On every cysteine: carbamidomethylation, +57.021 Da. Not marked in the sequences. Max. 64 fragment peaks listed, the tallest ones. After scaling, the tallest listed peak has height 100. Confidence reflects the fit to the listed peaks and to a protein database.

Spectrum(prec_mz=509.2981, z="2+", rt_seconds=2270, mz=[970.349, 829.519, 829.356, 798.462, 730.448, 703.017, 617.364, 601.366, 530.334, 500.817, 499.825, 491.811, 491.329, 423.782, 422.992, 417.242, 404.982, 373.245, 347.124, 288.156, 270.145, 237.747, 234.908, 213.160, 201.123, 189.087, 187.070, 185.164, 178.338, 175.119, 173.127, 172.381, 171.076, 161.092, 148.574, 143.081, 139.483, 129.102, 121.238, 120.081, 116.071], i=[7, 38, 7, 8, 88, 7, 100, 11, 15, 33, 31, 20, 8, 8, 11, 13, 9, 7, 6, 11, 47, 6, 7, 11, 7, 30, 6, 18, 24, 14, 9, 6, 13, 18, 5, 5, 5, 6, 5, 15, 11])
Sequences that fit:
- STVISLIER (90%)
- STVISLLER (10%)
Molecular formula: C44H80N12O15
Calculated mass: 1016.5866 Da
Precursor error: -4.9 ppm
Matched intensity: 61%
Cleavages seen: 6 of 8
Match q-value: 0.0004
Neutral mass: 1016.582 Da
Order taken from the database: S1-T2, I7-E8
Peak assignments, assuming the first: 617.364 y5; 730.448 y6; 270.145 b3-H2O; 829.519 y7; 189.087 b2; 161.092 a2; 185.164 int VI-CO; 530.334 y4; 175.119 y1; 417.242 y3; 171.076 b2-H2O; 601.366 b6; 213.160 int VI; 288.156 b3; 201.123 int TV

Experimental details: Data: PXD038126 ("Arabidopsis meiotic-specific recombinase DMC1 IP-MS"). The sample under study is from Arabidopsis thaliana. Anti-FLAG immunoprecipitation; reduction with DTT, acrylamide alkylation, FASP trypsin digestion; nanoLC (EASY-nLC 1200, C18) coupled to Orbitrap Fusion Lumos, HCD data-dependent MS/MS; Proteome Discoverer/Mascot search with lysine ubiquitination. Recorded for this sample: treatment: anti-FLAG immunoprecipitation. Protein cleavage by trypsin. The peptide ions were fragmented by HCD; the mass spectrometer was Orbitrap Fusion Lumos.